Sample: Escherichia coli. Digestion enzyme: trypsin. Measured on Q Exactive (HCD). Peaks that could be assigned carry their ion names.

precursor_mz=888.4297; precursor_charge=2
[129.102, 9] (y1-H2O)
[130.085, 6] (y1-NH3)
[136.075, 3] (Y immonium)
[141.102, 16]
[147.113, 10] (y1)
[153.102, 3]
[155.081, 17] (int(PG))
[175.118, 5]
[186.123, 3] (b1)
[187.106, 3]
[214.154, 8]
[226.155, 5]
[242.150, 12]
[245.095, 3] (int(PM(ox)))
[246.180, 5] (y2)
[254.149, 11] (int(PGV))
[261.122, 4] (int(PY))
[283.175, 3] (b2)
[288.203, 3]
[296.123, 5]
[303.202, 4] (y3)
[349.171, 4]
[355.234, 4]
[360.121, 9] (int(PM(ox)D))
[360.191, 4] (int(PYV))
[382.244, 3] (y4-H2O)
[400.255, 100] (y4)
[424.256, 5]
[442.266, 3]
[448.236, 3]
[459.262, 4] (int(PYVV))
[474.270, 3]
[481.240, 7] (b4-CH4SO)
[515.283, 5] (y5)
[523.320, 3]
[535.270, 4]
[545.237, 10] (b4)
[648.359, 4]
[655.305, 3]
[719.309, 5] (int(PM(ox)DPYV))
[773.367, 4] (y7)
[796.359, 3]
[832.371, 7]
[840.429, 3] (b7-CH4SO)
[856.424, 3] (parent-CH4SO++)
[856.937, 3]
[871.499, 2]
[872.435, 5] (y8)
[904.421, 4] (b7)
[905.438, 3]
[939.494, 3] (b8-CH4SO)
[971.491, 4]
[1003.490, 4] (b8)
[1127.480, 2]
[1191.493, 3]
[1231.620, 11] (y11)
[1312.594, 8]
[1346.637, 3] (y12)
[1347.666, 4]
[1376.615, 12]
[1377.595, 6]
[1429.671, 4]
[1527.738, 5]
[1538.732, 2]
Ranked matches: {"(cam)-KPM(ox)DPYVVEEDPGVK": "80%", "K(cam)PM(ox)DPYVVEEDPGVK": "10%"}
Positional isomers that this scan does not fully resolve.
Protein: Transaldolase A (talA, P0A869)
Position in protein: 189-203
Protein's organism: Escherichia coli
Precursor neutral mass: 1774.845 Da